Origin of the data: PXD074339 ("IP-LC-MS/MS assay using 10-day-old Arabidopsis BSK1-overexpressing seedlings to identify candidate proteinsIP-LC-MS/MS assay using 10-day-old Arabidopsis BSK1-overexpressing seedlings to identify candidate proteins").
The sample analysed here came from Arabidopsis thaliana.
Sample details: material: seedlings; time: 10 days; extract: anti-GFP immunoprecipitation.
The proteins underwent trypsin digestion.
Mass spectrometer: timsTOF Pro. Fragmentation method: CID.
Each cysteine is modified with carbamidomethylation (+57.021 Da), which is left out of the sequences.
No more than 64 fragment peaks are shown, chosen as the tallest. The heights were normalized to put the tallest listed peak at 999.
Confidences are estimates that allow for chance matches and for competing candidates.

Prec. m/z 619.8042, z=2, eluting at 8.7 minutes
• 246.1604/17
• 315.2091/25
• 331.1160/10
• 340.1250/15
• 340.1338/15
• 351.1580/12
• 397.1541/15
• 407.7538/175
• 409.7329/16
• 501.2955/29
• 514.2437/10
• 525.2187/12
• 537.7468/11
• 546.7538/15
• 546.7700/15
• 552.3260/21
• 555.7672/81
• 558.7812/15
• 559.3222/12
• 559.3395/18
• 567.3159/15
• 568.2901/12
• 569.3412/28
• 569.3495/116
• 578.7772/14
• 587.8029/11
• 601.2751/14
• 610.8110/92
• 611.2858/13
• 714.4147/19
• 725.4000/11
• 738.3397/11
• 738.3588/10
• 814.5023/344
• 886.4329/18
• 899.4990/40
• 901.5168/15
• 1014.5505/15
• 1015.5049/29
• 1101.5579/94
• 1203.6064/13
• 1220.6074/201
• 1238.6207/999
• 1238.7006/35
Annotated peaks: 1238.6207 [prec], 1101.5579 [y10], 610.8110 [prec-H2O++], 899.4990 [y8], 501.2955 [y4], 315.2091 [y3], 714.4147 [y6], 546.7538 [b10++], 397.1541 [b4], 340.1250 [b3], 525.2187 [b5], 537.7468 [b10-H2O++], 738.3397 [b7]
Best hit: HSN(deam)GQGRWPAK - 85%; none of these - 15%
PTMs: deamidation on N3 | Formula: C53H79N19O16 | Theoretical neutral mass: 1237.5952 Da | Mass error: -1.1 ppm | Share of listed intensity explained: 51% | Bonds covered: 7 of 10 | Observed mass: 1237.594 Da | Order not fixed by the main ion series: S2-N3, G6-R7, P9-A10